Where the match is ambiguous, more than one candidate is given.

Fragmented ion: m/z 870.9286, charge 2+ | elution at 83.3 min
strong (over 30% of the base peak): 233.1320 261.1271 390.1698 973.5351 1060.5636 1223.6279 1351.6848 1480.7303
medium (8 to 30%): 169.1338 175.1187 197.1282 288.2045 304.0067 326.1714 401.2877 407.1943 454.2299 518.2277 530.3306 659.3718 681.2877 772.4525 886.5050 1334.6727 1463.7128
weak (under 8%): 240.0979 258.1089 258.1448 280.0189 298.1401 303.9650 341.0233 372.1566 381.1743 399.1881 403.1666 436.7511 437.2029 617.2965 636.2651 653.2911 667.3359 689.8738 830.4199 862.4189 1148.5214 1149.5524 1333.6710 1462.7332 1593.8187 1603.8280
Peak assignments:
y9	1060.5636
y10	1223.6279
b2	261.1271
a2	233.1320
b3	390.1698
y11	1351.6848
y12	1480.7303
y8	973.5351
y1	175.1187
b4	518.2277
y5	659.3718
y4	530.3306
y7	886.5050
y11-NH3	1334.6727
y3	401.2877
b5	681.2877
b3-CH4SO	326.1714
y6	772.4525
b4-CH4SO	454.2299
b2-CH4SO	197.1282
y12-NH3	1463.7128
y2	288.2045
internal EQ	258.1089
precursor-NH3++	862.4189
internal EQ-H2O	240.0979
y11-H2O++	667.3359
y11-H2O	1333.6710
y12-H2O	1462.7332
b3-H2O	372.1566
y13	1593.8187
b5-CH4SO	617.2965
Top hit: M(ox)LEQYSSNLEELIR
Reliability: 0.99
Mods: oxidation on M1; Elemental formula: C74H121N19O27S; Error: +1.5 ppm; Matched intensity: 87%; From protein: Retinal guanylyl cyclase 2 isoform X1 (gc2, A0AC58FXA4); Protein positions: 827-840; Organism: Danio rerio; Residues the ladder does not order: none

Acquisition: Species sampled: Danio rerio. Outer segments isolated from dissected retinae, sucrose gradient enrichment, iST kit digestion (trypsin), iRT spike-in; nanoLC C18 (M-Class) on Q Exactive HF-X, DDA top20 HCD, label-free quantification. Sample conditions: material: photoreceptor outer segments (retina); genotype: bbs1 knockout; time: adult, 5 months; extract: sucrose gradient enriched outer segments. The digesting enzyme was trypsin. Fragmentation | HCD.